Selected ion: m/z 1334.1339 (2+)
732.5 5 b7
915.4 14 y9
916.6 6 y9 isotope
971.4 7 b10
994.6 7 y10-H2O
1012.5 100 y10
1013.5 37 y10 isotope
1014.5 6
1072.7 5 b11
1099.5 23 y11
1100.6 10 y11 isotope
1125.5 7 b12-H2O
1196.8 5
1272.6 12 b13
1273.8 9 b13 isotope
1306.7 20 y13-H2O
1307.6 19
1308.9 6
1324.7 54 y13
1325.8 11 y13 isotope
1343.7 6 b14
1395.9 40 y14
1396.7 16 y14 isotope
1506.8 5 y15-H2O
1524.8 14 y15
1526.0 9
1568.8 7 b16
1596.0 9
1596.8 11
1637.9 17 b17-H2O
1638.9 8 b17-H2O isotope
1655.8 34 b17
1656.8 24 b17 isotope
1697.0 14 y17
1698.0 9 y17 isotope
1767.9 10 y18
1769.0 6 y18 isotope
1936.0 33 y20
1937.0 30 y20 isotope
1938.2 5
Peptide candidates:
- MAEAVETPAATAEAPQSPPPAEESASK - strong
Mods: none
Molecular formula: C112H179N29O44S
Monoisotopic mass: 2666.2381 Da
Precursor mass error: +5.7 ppm
Bonds covered: 10 of 26
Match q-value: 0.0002
Protein: Translation initiation factor IF-2 (infB, A0A1E7YJR0)
Protein positions: 110-136

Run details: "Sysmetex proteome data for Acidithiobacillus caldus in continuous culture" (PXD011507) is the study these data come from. Organism(s): Acidithiobacillus caldus. The sample: strain: DSM 8584; genome: GCF_000175575.2; setting: axenic continuous culture, 38 °C; medium: Mackintosh basal salt medium with 5 mM potassium tetrathionate, pH 2.0. Protein cleavage by trypsin. The instrument in this experiment was LTQ Orbitrap Elite; ions were fragmented by CID. Low-resolution MS/MS; allow 0.5 m/z on fragment masses.